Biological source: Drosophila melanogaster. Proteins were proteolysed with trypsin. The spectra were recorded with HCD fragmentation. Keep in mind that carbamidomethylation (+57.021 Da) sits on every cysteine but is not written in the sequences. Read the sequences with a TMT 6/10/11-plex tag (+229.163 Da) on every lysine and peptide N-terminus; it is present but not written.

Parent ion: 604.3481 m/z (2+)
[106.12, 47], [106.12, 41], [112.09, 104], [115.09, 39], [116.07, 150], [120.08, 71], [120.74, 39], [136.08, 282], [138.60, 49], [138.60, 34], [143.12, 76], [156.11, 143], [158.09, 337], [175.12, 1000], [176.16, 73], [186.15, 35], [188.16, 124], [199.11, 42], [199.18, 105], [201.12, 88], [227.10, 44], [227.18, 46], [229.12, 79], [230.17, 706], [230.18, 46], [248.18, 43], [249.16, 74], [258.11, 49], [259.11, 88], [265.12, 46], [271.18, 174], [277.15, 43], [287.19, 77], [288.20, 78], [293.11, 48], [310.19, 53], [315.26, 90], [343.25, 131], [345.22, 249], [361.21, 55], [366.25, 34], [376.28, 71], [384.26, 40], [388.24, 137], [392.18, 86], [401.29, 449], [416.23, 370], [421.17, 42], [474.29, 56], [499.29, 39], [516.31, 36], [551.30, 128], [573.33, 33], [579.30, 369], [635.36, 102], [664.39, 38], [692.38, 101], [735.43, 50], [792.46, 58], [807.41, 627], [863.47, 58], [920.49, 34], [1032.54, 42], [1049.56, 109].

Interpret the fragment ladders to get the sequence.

The precursor, m/z 604.3481 with charge state 2+, has neutral mass 1206.682 Da.

In the y series, reading runs from the C-terminus and begins at water plus a proton (19.018):
y1 175.12: +156.10 = R
y2 288.20: +113.08 = L/I
y3 401.29: +113.09 = L/I
y4 516.31: +115.02 = D
y6 792.46: +276.15 = a gap, perhaps L/I + Y
Final y -> MH+: 415.23 = a gap, perhaps W, or A + D, or E + G, after taking off the terminal +229.16

b series (read from the N-terminus; start 1.007, a proton):
b1 287.19: +286.18 = G with the terminal +229.16
b2 416.23: +129.04 = E
b3 579.30: +163.07 = Y
b4 692.38: +113.08 = L/I
b5 807.41: +115.03 = D
b6 920.49: +113.08 = L/I
End of the b ladder to MH+ - H2O: 269.19 = a gap, perhaps L/I + R

The match is GEYIDLLR (calculated mass 1206.681 Da). Caveat: nothing in these steps tells L from I.

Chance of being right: 0.99
Fragment matches: 112.09 [Imm-R-NH3]; 136.08 [Imm-Y]; 158.09 [y1-NH3+]; 175.12 [y1+]; 199.18 [int. LL-CO]; 201.12 [int. ID-CO]; 227.18 [int. LL]; 229.12 [int. ID]; 230.17 [whole tag]; 249.16 [int. YI-CO]; 265.12 [int. EY-CO]; 271.18 [y2-NH3+]; 277.15 [int. YI]; 287.19 [b1+]; 288.20 [y2+]; 293.11 [int. EY]; 384.26 [y3-NH3+]; 388.24 [a2+]; 392.18 [int. YID]; 401.29 [y3+]; 416.23 [b2+]; 499.29 [y4-NH3+]; 516.31 [y4+]; 551.30 [a3+]; 579.30 [b3+]; 664.39 [a4+]; 692.38 [b4+]; 792.46 [y6+]; 807.41 [b5+]; 920.49 [b6+]